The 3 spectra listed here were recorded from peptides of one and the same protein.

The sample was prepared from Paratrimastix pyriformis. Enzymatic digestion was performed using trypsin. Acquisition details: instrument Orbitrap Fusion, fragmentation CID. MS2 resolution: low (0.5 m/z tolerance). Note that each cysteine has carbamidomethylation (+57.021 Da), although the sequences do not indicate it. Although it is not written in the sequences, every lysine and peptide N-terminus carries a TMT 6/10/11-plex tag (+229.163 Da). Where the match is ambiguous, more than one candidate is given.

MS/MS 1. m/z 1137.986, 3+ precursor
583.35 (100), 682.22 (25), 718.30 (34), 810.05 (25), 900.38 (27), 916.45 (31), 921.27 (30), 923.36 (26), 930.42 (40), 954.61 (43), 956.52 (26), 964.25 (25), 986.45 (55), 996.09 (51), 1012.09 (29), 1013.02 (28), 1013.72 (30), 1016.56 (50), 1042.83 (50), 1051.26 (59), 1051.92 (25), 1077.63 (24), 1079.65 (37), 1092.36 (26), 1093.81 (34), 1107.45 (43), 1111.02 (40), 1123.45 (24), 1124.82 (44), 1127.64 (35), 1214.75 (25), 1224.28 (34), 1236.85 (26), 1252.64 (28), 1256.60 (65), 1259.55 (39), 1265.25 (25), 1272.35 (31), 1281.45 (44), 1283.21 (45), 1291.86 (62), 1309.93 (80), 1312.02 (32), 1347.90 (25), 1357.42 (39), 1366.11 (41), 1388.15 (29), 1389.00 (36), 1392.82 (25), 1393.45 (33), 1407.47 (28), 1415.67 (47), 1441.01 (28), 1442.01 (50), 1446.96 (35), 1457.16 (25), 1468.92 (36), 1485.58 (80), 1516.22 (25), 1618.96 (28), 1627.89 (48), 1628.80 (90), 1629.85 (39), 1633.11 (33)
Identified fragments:
- y5, 583.35
- y6, 682.22
- y10, 1093.81
- y12, 1312.02
- y13, 1441.01
- y15 2+, 956.52
- y17 2+, 1077.63
- y22 2+, 1347.90
- b4, 718.30
- b13 2+, 986.45
- b14 2+, 1051.26
- b15 2+, 1124.82
- b17 2+, 1224.28
- b20 2+, 1366.11
- b21 2+, 1415.67
Candidate sequences:
#1 TLCNLALNEENKLEFAQLGIVPVLVR - 0.98

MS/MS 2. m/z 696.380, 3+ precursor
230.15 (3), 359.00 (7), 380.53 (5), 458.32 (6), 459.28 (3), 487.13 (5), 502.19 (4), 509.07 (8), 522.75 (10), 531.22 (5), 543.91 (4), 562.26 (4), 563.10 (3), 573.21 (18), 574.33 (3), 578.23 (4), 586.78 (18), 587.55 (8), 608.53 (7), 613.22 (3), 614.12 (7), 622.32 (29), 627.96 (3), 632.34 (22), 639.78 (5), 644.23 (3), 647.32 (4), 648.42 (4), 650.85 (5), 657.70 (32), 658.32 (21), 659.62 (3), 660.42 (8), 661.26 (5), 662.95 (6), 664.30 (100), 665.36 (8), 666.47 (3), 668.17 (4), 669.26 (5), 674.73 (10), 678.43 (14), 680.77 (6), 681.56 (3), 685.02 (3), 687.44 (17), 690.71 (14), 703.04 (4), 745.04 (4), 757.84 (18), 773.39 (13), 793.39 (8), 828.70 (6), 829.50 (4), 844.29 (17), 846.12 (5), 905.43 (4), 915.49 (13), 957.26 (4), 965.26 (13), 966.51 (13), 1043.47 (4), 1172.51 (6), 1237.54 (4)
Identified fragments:
- y5, 502.19
- y6, 573.21
- y8, 773.39
- y9, 844.29
- y11, 1043.47
- y13 2+, 650.85
- b7 2+, 622.32
- b8 2+, 657.70
- b10 2+, 757.84
- b11 2+, 793.39
- b15 2+, 957.26
- b5 2+ or y11 2+, 522.75
- y12 2+ or b6 2+, 586.78
- b4 or y10, 915.49
- p-H2O 3+, 690.71
- y6 13C, 574.33
Candidate sequences:
#1 KEAQEQAAAEAAAQGR - 0.99

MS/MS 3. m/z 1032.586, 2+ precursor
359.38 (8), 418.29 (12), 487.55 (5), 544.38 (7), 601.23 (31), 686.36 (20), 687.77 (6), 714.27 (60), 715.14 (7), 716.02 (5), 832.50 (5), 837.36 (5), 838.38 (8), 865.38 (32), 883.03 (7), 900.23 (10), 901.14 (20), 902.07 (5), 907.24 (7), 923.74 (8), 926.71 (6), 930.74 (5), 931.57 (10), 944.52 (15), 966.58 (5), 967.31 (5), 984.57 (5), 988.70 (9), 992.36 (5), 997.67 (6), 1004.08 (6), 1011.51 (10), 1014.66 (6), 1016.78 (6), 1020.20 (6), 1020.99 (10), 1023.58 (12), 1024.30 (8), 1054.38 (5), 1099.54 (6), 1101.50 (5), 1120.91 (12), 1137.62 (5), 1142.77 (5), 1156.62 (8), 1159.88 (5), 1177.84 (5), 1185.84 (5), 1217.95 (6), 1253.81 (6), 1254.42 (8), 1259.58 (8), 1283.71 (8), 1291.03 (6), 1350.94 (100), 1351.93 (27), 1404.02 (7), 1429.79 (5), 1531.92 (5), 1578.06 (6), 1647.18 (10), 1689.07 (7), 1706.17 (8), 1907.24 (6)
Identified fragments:
- y4, 418.29
- y9, 944.52
- y11, 1156.62
- y12, 1253.81
- y13, 1350.94
- y16, 1578.06
- b1, 359.38
- b2, 487.55
- b3, 544.38
- b4, 601.23
- b5, 714.27
- b9, 1120.91
- b10, 1177.84
- b11, 1291.03
- b12, 1404.02
- b13, 1531.92
- b14, 1647.18
- y9-H2O, 926.71
- y17-NH3, 1689.07
- b10-H2O, 1159.88
- a5, 686.36
- p-H2O 2+, 1023.58
- b5 13C, 715.14
- y13 13C, 1351.93
Candidate sequences:
#1 EQGGLPPLVGLLQDSVGR - 0.99

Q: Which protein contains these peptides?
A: Vacuolar protein 8 (PAPYR_2405, A0ABQ8UQA5).